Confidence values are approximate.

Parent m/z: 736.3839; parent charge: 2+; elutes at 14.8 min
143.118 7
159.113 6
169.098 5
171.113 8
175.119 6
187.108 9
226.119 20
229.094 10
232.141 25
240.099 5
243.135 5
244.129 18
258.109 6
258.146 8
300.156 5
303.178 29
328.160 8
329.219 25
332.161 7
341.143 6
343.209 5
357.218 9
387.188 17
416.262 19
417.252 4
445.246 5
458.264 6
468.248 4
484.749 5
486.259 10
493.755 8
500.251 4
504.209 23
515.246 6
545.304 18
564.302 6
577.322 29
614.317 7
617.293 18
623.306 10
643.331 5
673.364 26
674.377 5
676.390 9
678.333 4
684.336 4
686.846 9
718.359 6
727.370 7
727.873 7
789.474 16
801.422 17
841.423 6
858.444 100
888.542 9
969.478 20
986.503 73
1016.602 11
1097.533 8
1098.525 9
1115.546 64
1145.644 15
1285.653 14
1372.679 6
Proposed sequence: VSGLEQGQQELAGR (99%)
Mods: none; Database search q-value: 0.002; From protein: Uncharacterized protein (SAMN02745218_00964, A0A1M4X2Z2); Observed mass: 1470.753 Da; Order not fixed by the main ion series: none
Fragment matches:
858.444,y_8
986.503,y_9
1115.546,y_10
303.178,y_3
673.364,y_6
329.219,a_4
232.141,y_2
226.119,b_3-H2O
969.478,y_9-NH3
416.262,y_4
244.129,b_3
545.304,y_5
801.422,y_7
387.188,internal SGLE
1285.653,y_12
486.259,b_5
187.108,b_2
357.218,b_4
686.846,y_13++
1098.525,y_10-NH3
258.146,internal SGL
493.755,y_9++
171.113,internal GL
1097.533,y_10-H2O
727.873,p-NH3++
143.118,internal GL-CO
727.370,p-H2O++
614.317,b_6
258.109,internal EQ
1372.679,y_13
841.423,y_8-NH3
175.119,y_1
458.264,a_5
159.113,a_2
243.135,internal LE
484.749,y_9-H2O++
643.331,y_12++
300.156,internal GLE
240.099,internal EQ-H2O
169.098,b_2-H2O
468.248,b_5-H2O
678.333,y_13-NH3++

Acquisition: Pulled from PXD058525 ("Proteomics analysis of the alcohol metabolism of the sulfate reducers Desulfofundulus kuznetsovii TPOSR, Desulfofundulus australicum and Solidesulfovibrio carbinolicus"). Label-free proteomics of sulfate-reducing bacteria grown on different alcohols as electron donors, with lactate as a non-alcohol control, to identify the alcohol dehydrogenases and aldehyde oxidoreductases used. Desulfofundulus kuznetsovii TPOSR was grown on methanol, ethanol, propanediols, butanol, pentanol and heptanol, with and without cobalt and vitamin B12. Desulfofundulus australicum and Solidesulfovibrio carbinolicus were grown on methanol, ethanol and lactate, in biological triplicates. Protease: trypsin. Instrument: Orbitrap Exploris 480, HCD.